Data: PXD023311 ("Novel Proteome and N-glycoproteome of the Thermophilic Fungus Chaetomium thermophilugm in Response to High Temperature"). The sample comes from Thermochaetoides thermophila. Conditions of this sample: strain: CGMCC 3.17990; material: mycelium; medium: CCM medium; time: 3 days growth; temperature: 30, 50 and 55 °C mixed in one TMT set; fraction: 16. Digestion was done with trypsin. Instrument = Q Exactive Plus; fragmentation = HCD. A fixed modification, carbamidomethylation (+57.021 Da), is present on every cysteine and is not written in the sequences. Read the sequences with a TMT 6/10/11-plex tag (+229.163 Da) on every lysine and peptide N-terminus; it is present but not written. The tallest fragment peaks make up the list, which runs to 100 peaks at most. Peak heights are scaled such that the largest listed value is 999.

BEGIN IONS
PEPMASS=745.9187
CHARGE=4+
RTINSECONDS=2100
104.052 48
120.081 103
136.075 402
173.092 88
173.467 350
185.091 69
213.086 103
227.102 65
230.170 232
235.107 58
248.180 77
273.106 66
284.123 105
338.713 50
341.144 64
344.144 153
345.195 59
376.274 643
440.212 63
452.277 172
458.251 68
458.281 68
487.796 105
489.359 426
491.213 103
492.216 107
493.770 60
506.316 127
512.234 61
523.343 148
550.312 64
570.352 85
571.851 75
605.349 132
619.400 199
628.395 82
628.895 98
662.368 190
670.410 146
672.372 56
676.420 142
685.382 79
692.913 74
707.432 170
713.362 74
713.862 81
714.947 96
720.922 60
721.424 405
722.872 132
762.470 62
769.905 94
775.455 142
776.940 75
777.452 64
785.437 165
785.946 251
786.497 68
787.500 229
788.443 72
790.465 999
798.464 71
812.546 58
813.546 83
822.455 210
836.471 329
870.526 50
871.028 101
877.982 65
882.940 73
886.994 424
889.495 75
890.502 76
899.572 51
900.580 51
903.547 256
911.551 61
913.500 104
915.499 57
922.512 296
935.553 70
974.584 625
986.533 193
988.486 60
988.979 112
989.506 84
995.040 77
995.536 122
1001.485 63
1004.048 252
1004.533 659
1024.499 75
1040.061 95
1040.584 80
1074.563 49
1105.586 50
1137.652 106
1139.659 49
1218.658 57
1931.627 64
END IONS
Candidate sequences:
#1 LYIGNLAYATTEGELKDFFK | 99%
Elemental formula: C132[13C]12H221N26[15N]3O38; Theoretical neutral mass: 2979.6566 Da; Matched intensity: 50%; Order taken from the database: L1-Y2
Identified fragments:
- 790.465: b5
- 376.274: y1
- 974.584: b7
- 886.994: y11(2+)
- 721.424: y8(2+)
- 136.075: Y immonium
- 836.471: y10(2+)
- 922.512: y12(2+)
- 903.547: b6
- 1004.048: y13(2+)
- 785.946: y9(2+)
- 230.170: cleaved tag
- 619.400: b3
- 785.437: y4
- 523.343: y2
- 670.410: y3
- 676.420: b4
- 506.316: b2
- 995.536: y13-NH3(2+)
- 1137.652: b8
- 913.500: y12-H2O(2+)
- 120.081: F immonium
- 628.895: y6(2+)+i
- 173.092: internal AT
- 628.395: y6(2+)
- 995.040: y13-H2O(2+)
- 776.940: y9-H2O(2+)
- 571.851: y5(2+)
- 692.913: y7(2+)
- 877.982: y11-H2O(2+)
- 762.470: a5
- 235.107: internal AY